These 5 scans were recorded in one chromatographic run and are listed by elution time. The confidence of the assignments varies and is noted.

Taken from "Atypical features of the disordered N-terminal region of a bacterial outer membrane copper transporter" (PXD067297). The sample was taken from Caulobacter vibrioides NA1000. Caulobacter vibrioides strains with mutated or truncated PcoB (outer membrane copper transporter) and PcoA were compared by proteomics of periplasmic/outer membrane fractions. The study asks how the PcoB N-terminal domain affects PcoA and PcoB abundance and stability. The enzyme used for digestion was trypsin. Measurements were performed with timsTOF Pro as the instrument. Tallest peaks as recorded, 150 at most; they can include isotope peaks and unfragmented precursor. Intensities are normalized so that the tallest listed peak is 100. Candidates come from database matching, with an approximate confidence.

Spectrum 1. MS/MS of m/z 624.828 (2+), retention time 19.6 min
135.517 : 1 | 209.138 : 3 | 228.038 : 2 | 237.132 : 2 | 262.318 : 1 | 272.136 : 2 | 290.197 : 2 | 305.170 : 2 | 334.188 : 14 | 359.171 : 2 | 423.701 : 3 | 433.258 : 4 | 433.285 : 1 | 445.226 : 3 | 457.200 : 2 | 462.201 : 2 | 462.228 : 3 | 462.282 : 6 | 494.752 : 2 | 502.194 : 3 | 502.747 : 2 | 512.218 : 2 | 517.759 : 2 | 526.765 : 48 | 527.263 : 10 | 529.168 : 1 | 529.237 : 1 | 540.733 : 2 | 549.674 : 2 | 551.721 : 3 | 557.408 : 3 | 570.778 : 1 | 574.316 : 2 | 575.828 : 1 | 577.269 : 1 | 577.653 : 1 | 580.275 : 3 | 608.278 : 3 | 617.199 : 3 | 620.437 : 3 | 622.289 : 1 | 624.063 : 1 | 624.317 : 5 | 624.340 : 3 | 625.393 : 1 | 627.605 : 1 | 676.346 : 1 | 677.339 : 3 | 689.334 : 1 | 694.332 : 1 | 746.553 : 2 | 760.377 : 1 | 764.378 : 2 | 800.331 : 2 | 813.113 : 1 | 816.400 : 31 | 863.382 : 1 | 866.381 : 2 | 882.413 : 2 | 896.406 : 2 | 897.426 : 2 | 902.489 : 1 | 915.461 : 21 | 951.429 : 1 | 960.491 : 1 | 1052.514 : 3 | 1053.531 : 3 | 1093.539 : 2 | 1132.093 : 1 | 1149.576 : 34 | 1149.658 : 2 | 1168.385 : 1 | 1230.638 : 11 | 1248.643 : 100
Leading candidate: VPHVGADNVAGGR
Confidence: 99%
Assignments:
272.136 y3-17
334.188 b3
433.258 b4
445.226 b9^2+
517.759 y11-18^2+
526.765 y11^2+
527.263 y11^2+ isotope
577.269 PHVGAD internal
676.346 b7
816.400 y9
915.461 y10
960.491 b10
1052.514 y11
1149.576 y12
1248.643 p

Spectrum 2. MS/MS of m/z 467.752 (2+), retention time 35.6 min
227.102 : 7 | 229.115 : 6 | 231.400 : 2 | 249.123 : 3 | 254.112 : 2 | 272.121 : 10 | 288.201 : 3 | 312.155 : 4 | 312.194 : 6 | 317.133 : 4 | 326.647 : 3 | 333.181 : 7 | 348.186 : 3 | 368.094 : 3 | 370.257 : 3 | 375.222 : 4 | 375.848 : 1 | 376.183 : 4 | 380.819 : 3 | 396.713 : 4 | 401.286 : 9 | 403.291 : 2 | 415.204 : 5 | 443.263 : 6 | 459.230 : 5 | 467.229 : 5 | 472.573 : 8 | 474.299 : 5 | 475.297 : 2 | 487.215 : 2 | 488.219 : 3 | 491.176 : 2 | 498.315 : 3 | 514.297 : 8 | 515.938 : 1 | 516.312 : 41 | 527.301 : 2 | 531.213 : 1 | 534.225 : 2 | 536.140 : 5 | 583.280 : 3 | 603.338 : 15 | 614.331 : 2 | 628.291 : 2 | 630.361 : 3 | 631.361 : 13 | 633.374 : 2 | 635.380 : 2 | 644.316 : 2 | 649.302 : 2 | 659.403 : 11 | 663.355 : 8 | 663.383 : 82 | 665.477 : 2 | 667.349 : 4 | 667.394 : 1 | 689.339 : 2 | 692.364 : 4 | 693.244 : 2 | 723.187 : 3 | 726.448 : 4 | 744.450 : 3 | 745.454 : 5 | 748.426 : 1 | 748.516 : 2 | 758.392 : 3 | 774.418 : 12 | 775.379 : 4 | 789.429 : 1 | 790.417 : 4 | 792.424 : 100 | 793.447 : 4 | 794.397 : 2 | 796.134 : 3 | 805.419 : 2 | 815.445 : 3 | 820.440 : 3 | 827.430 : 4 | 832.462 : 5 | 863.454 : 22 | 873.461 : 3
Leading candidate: AAEFDLIR
Confidence: 99%
Assignments:
229.115 DL internal
254.112 b3-18
272.121 b3
288.201 y2
376.183 FDL internal
396.713 y6^2+
401.286 y3
459.230 p-17^2+
516.312 y4
534.225 b5
663.383 y5
774.418 y6-18
792.424 y6
863.454 y7

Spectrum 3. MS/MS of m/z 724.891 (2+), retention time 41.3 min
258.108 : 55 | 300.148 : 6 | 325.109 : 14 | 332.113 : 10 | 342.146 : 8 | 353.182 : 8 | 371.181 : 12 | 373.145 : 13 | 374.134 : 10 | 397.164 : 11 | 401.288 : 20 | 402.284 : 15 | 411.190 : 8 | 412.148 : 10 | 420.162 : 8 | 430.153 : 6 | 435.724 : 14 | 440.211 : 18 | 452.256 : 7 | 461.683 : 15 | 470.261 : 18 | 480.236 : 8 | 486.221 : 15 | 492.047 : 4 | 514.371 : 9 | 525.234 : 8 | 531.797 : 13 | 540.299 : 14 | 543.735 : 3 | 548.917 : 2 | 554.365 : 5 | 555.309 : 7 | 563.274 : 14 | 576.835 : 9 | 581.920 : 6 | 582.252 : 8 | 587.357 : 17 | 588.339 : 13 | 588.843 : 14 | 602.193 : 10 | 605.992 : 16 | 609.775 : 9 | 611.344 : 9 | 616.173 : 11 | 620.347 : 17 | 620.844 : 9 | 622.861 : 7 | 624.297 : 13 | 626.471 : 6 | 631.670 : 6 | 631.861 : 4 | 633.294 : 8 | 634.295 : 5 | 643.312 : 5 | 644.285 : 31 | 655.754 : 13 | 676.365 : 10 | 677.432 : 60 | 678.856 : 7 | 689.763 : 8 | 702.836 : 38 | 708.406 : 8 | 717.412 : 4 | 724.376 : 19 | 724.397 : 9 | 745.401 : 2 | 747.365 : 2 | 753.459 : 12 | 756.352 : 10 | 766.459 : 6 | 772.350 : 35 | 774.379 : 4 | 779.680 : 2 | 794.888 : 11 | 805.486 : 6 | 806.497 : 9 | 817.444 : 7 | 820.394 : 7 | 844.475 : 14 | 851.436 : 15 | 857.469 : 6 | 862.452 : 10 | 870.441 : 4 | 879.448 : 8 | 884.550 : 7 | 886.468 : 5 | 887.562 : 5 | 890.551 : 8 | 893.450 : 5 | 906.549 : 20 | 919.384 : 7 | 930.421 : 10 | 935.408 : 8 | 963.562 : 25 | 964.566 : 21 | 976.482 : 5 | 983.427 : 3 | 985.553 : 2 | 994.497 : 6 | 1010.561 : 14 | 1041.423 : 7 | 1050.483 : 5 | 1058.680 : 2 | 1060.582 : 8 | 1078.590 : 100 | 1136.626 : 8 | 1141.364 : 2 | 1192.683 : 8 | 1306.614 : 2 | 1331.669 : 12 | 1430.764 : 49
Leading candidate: GEALDGTQYILIR
Confidence: 99%
Assignments:
258.108 b3
353.182 b4-18
401.288 y3
486.221 b5
514.371 y4
525.234 b6-18
622.861 y11-18^2+
631.861 y11^2+
644.285 b7
677.432 y5
772.350 b8
805.486 y6
906.549 y7
935.408 b9
963.562 y8
964.566 y8 isotope
1060.582 y9-18
1078.590 y9

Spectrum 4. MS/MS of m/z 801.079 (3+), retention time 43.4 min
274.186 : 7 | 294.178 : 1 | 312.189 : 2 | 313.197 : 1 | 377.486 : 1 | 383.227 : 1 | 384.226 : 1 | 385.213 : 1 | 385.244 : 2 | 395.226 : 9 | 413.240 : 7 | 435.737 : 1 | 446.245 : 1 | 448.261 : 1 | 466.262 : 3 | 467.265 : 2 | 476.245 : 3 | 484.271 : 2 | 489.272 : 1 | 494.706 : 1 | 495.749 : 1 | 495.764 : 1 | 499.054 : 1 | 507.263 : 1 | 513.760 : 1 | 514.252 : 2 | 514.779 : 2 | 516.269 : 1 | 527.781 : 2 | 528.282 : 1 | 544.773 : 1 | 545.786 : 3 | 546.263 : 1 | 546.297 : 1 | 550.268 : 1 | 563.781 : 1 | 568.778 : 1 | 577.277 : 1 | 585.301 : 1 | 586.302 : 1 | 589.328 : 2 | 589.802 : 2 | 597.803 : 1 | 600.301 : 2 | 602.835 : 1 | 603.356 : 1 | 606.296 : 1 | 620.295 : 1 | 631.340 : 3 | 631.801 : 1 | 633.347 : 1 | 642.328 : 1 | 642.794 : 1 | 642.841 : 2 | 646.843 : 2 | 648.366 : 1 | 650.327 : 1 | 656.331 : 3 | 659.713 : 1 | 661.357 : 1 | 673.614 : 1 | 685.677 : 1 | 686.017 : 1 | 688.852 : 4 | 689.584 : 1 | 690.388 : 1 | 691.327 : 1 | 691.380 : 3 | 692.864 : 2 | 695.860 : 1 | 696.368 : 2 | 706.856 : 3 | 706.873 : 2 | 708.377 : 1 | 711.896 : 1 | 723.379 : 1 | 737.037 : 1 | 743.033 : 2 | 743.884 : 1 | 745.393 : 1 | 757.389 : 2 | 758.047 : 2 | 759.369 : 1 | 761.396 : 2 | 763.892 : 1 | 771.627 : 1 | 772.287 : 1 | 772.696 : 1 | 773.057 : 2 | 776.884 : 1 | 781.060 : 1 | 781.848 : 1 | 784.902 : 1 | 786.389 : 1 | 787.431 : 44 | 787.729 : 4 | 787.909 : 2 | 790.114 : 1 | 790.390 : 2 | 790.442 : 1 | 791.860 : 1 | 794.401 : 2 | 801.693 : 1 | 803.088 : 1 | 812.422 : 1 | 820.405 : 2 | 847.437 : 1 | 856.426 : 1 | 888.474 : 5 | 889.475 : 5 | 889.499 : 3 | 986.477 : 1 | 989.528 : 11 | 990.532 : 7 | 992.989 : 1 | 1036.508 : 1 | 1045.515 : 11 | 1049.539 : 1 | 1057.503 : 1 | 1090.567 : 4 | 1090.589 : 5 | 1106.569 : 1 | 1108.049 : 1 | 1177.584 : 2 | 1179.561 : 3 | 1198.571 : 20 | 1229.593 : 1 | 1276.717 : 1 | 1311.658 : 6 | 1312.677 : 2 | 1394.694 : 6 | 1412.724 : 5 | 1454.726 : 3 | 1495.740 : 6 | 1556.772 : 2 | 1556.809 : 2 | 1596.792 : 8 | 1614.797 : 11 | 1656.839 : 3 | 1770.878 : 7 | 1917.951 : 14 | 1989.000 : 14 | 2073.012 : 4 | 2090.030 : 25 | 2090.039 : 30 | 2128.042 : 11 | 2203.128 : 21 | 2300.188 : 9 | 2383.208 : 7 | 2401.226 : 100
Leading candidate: none found

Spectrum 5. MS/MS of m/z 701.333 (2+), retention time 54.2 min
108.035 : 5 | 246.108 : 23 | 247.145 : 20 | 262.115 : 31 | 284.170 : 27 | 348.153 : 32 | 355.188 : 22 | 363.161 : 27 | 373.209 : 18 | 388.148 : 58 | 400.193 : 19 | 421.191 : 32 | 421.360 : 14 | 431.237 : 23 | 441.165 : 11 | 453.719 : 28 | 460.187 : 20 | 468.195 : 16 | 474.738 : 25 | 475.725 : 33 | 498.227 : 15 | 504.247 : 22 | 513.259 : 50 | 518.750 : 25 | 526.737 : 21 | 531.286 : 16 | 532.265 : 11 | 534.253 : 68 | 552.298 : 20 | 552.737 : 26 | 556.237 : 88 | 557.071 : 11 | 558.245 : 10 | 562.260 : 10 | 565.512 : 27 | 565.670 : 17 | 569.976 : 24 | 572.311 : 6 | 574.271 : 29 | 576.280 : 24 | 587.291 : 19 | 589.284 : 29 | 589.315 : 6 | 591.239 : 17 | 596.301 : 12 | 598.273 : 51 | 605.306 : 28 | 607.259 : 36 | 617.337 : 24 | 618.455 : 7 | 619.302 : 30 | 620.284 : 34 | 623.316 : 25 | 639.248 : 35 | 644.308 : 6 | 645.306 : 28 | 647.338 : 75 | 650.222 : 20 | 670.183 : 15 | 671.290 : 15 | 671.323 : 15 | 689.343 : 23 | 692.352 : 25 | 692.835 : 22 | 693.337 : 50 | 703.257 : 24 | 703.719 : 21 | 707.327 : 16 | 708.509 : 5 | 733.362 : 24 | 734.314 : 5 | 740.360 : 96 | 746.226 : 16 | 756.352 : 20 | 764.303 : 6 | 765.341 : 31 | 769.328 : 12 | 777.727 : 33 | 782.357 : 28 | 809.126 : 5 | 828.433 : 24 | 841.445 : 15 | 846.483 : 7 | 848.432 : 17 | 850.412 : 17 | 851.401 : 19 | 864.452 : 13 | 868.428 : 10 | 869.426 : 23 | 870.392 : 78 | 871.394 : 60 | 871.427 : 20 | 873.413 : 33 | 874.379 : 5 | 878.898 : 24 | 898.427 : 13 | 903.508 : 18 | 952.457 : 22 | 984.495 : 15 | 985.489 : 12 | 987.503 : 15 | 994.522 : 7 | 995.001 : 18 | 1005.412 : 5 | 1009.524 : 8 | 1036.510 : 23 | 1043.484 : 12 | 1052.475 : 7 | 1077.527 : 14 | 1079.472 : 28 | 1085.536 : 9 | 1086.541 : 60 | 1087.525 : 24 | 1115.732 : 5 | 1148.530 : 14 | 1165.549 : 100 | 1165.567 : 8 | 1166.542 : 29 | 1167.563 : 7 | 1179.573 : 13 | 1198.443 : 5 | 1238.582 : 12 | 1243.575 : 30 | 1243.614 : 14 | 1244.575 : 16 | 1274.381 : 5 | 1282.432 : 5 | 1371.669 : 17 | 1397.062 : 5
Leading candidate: TGSATLMALPAEAF with a sodium ion in place of a proton (+21.982 Da) (unlocalised)
Confidence: 90%
Assignments:
246.108 b3
388.148 y3
513.259 b6-18
531.286 b6
556.237 y5
644.308 b7-18
692.835 p-17^2+
733.362 b8
740.360 y7
828.433 b9-18
984.495 y9
1085.536 y10
1165.549 b12
1243.614 y12